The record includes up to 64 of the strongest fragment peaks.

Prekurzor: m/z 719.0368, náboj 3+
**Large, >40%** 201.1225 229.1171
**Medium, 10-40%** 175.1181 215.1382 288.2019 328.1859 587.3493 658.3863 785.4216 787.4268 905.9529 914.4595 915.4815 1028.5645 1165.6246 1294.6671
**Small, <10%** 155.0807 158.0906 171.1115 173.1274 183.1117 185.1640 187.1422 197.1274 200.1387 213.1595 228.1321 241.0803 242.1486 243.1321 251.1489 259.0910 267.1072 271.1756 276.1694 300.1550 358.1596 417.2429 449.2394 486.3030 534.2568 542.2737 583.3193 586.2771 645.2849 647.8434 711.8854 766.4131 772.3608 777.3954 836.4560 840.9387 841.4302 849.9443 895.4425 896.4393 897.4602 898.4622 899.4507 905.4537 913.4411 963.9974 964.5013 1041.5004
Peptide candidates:
* DLVEEFKEHLQEAGIEIR: 0.99
Modified residues: none
Elemental formula: C95H151N25O32
Theoretical neutral mass: 2154.0957 Da
Mass error: -3.3 ppm
Share of listed intensity explained: 86%
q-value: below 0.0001
Neutral mass: 2154.089 Da
Peaks accounted for: 175.1181 y1, 288.2019 y2, 417.2429 y3, 587.3493 y5, 658.3863 y6, 787.4268 y7, 915.4815 y8, 1028.5645 y9, 1165.6246 y10, 583.3193 y10++, 1294.6671 y11, 647.8434 y11++, 711.8854 y12++, 785.4216 y13++, 849.9443 y14++, 914.4595 y15++, 963.9974 y16++, 229.1171 b2, 328.1859 b3, 586.2771 b5, 158.0906 y1-NH3, 271.1756 y2-NH3, 898.4622 y8-NH3, 449.2394 y8-H2O++, 840.9387 y14-H2O++, 841.4302 y14-NH3++, 905.4537 y15-H2O++, 905.9529 y15-NH3++, 201.1225 a2, 171.1115 int GI, 185.1640 int LV-CO, 213.1595 int LV, 215.1382 int IE-CO, 241.0803 int EE-H2O, 242.1486 int LQ, 243.1321 int IE, 251.1489 int HL, 259.0910 int EE, 267.1072 int EH, 276.1694 int FK, 300.1550 int GIE, 358.1596 int VEE, 534.2568 int EEFK, 542.2737 int FKEH

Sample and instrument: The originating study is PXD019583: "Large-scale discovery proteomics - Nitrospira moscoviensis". Sample organism: Nitrospira moscoviensis. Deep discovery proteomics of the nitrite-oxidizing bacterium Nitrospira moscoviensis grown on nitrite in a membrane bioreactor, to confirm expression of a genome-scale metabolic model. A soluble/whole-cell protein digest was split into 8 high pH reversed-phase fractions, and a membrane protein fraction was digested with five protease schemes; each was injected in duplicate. Experimental condition: run type: fraction series; strain: M-1; genome: NZ_CP011801.1; material: cells; medium: NOB mineral salts medium with nitrite; setting: membrane bioreactor, steady state; extract: soluble protein fraction, high pH reversed-phase fractionated; fraction: high pH fraction 8. The digesting enzyme was trypsin. Note that the instrument was Q Exactive.